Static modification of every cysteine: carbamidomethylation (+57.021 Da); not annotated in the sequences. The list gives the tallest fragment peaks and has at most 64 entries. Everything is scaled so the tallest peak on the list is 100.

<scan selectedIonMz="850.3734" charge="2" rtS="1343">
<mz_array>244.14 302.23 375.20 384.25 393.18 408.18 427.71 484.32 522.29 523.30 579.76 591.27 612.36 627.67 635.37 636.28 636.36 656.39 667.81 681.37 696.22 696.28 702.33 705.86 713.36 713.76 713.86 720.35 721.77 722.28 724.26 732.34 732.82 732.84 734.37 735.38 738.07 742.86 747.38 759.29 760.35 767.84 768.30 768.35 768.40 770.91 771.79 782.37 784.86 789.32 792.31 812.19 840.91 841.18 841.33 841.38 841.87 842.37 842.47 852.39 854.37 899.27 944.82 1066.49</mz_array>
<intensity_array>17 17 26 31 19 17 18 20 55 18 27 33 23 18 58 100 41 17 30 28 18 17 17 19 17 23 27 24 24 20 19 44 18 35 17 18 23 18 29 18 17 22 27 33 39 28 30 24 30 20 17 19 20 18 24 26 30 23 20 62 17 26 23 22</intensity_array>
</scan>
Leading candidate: MKDTDSEEEIREAF, probability 0.99
Mods: none
Formula: C70H110N18O29S
Calculated monoisotopic mass: 1698.7407 Da
Precursor error: -5.0 ppm
Matched intensity: 20%
Backbone bonds with an ion: 6 of 13
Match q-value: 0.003
Protein: Calmodulin-1 (CALM1, P0DP23)
Protein positions: 77-90
Organism: Homo sapiens
Observed mass: 1698.732 Da
Matched peaks: y(4) = 522.29, y(5) = 635.37, y(13)^2 = 784.86, b(3) = 375.20, b(5) = 591.27, b(12)^2 = 732.34, y(6)-NH3 = 747.38, b(7)-H2O = 789.32, parent-H2O^2 = 841.38, y(4) M+1 = 523.30

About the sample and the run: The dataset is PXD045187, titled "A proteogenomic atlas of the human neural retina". The sample comes from Homo sapiens. Proteolytic enzyme: chymotrypsin. MS used: timsTOF Pro 2. Fragment masses are of low resolution, good to about 0.5 m/z.